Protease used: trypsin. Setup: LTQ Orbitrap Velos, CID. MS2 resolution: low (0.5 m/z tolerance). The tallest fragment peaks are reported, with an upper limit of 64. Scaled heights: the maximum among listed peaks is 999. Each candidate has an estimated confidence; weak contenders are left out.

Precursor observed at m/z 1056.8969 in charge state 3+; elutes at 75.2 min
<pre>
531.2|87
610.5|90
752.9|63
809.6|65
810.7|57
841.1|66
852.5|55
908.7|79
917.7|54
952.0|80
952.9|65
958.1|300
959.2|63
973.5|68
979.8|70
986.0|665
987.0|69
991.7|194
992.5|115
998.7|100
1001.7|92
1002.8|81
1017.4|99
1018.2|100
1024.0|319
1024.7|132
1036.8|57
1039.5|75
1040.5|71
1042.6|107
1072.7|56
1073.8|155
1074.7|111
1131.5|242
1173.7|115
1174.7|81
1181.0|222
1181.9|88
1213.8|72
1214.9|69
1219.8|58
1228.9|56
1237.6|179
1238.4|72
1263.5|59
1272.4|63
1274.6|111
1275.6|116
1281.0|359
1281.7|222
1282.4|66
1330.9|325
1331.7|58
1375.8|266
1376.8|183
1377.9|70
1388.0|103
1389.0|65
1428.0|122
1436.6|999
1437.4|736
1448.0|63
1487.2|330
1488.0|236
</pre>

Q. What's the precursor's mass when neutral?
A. With 1.00728 as the proton mass, (m/z − 1.00728) × 3 = 3167.669 Da.

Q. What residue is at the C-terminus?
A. K = lysine.

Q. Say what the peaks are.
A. 531.2 is y5, 1001.7 is y9, 1072.7 is y10 +A, 1173.7 is y11 +T, 1274.6 is y12 +T, 1375.8 is y13 +T, 852.5 is y16++ +AEK, 1017.4 is y19++ +TVE, 1073.8 is y20++ +L, 1131.5 is y21++ +D, 1181.0 is y22++ +V, 1281.0 is y24++ +SL, 1388.0 is y26++ +DV, 1436.6 is y27++ +P, 958.1 is y27+++, 1487.2 is y28++ +T, 991.7 is y28+++, 1024.0 is y29+++ +P, 809.6 is b8, 1237.6 is b12, 998.7 is b19++, 1213.8 is b23++, 1263.5 is b24++ +V, 1219.8 is b12-H2O, 1174.7 is y11 iso1, 1376.8 is y13 iso1

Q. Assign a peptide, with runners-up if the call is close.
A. VPTPDVSLVDLTVEAEKTTTAEEVIAALEK [99%]

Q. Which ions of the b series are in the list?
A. b8, b12, b19, b23 and b24.

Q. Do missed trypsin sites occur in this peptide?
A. 1 altogether: after K17.

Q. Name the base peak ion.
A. The ion y27++ gives the peak at m/z 1436.6; it corresponds to the last 27 residues (PDVSLVDLTVEAEKTTTAEEVIAALEK), charge 2+.

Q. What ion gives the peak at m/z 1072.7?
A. m/z 1072.7, ion y10, the last 10 residues (AEEVIAALEK), charge 1+.